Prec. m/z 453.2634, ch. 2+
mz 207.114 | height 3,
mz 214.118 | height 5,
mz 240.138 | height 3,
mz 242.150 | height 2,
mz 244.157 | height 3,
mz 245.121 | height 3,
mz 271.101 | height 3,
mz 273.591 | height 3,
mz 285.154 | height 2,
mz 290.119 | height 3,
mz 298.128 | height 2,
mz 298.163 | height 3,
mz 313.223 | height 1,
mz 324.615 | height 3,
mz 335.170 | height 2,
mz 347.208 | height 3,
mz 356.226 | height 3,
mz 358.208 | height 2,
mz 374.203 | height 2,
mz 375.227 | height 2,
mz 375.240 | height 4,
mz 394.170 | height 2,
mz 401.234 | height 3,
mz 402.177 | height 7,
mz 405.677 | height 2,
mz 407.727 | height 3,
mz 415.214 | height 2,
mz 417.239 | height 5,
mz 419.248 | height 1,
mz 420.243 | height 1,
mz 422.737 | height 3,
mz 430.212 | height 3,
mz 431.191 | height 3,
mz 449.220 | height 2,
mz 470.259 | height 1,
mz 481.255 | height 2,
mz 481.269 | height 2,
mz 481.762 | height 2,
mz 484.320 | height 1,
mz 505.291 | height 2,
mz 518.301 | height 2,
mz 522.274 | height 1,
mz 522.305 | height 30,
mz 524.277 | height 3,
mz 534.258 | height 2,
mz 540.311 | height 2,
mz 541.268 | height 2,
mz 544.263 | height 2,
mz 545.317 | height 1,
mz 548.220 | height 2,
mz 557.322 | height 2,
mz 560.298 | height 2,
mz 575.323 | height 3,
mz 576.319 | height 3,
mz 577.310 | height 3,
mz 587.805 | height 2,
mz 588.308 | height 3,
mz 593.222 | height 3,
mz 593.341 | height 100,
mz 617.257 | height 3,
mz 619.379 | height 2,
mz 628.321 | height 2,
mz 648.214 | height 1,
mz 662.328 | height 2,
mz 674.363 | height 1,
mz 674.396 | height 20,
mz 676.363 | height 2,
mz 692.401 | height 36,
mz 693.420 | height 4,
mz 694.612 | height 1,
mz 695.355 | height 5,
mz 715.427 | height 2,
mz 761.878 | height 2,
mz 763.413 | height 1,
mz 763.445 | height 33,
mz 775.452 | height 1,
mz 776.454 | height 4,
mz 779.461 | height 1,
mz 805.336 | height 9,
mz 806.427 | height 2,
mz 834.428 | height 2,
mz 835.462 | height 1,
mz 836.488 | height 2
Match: AAAVAFLSR
ID confidence: 99%
PTMs: none | Theoretical neutral mass: 904.5131 Da | Explained intensity: 59% | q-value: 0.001 | Source protein: S-layer protein (rsaA, P35828) | Position in protein: 157-165 | Observed mass: 904.512 Da | Termini: one end was not made by the enzyme | Residues the ladder does not order: L7-R9
Annotated peaks: 593.341 = y5; 692.401 = y6; 763.445 = y7; 522.305 = y4; 674.396 = y6-18; 214.118 = b3; 375.240 = y3; 576.319 = y5-17; 245.121 = y2-17; 575.323 = y5-18; 358.208 = y3-17; 242.150 = internal AAV

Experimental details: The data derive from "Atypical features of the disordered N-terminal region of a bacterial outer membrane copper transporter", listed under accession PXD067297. Species: Caulobacter vibrioides NA1000. Sample details: strain: NA1000; medium: PYE. The protein sample was treated with trypsin for digestion. Note that the instrument was timsTOF Pro.